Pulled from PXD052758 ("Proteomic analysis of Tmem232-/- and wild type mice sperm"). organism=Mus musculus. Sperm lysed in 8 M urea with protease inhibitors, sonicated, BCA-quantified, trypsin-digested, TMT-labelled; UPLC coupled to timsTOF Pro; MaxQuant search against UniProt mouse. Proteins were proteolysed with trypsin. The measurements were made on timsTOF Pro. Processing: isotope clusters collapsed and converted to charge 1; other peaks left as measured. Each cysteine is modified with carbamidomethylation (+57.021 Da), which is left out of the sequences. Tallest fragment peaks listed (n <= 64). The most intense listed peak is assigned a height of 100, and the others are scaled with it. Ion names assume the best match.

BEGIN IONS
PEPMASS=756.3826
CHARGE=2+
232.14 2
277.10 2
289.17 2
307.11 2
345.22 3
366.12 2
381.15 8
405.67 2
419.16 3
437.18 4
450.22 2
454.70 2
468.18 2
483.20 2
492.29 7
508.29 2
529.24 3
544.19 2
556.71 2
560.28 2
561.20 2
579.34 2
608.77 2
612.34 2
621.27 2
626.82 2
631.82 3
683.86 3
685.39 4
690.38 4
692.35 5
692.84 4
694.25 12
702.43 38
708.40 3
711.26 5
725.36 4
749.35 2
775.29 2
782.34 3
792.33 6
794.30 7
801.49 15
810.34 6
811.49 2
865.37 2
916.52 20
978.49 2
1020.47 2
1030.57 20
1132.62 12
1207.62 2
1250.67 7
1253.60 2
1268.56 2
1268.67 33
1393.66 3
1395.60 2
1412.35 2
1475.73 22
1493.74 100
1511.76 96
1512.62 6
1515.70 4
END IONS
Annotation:
ion	m/z
y2	232.14
y3	345.22
b3	381.15
b7(2+)	405.67
y4	492.29
b11-H2O(2+)	631.82
y6-NH3	685.39
y12(2+)	692.35
b6-NH3	694.25
y6	702.43
b6	711.26
a7	782.34
b7-H2O	792.33
y7	801.49
b7	810.34
y8	916.52
b9	1020.47
y9	1030.57
y11-H2O	1250.67
y11	1268.67
p	1511.76
Suggested sequence: QDHTNDVPLFLGR - 99%
Molecular formula: C66H102N20O21 | Calculated monoisotopic mass: 1510.7528 Da | Intensity explained: 56% | Bonds covered: 10 of 12 | Source protein: Alpha-1-antitrypsin 1-6 (Serpina1f, Q9DCQ7) | Residues: 393-405 | Protein's organism: Mus musculus | Termini: one end was not made by the enzyme | Residues the ladder does not order: P8-L9, G12-R13